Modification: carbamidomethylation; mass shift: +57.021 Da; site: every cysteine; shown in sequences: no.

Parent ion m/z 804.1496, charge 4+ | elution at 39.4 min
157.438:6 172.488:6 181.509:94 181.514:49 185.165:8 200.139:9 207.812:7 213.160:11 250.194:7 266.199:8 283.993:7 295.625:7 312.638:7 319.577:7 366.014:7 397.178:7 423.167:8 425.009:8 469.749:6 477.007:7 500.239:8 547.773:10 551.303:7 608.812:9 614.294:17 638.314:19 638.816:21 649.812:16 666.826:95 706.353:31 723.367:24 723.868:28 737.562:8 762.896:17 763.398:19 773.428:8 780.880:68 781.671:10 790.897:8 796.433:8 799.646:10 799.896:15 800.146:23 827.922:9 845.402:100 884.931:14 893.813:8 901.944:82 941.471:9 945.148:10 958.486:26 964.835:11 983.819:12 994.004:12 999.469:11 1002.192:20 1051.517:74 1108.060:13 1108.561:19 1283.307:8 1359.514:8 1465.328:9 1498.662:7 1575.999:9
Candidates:
1) KAPGGGAMAGNSLDALLEDLGGGREQVCVASGR, very likely
Theoretical neutral mass: 3212.5666 Da
Precursor error: +0.8 ppm
Matched intensity: 65%
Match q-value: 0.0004
Protein match: Intraflagellar transport protein 121 (CHLRE_11g475000v5, A8JFR3)
Organism: Chlamydomonas reinhardtii
Measured neutral mass: 3212.569 Da
Stretches of unproven order: K1-A2, P3-S12, G22-R33
Fragment ions: 845.402 (y16^2), 666.826 (y13^2), 901.944 (y17^2), 1051.517 (y20^2), 780.880 (y15^2), 706.353 (b16^2), 723.868 (y14^2 iso1), 958.486 (y18^2), 723.367 (y14^2), 800.146 (precursor-17^4 iso1), 638.816 (y12^2 iso1), 1108.561 (y21^2 iso1), 638.314 (y12^2), 763.398 (b17^2 iso1), 762.896 (b17^2), 614.294 (b14^2), 649.812 (b15^2), 799.896 (precursor-17^4), 884.931 (b19^2), 1108.060 (y21^2), 994.004 (y19^2), 999.469 (b12), 799.646 (precursor-18^4), 547.773 (b13-18^2), 941.471 (b20^2), 200.139 (b2), 500.239 (b12^2)

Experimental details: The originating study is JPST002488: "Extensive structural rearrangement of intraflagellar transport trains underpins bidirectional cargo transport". The biological source of the sample is Chlamydomonas reinhardtii. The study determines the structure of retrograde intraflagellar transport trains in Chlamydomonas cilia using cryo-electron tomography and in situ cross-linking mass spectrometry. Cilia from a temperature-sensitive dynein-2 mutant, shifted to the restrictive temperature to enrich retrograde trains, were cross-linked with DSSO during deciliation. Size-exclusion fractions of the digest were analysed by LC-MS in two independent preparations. Experimental condition: strain: CC-4422 (dhc1b-3, mt+); genotype: dhc1b-3 temperature-sensitive dynein-2 heavy chain mutant; material: cilia; treatment: 34 °C for 10 hours, in situ DSSO cross-linking; medium: Tris-acetate-phosphate (TAP); extract: DSSO cross-linked peptides, size exclusion chromatography fraction; fraction: SEC A4. Protease used: trypsin. Instrument = Orbitrap Eclipse.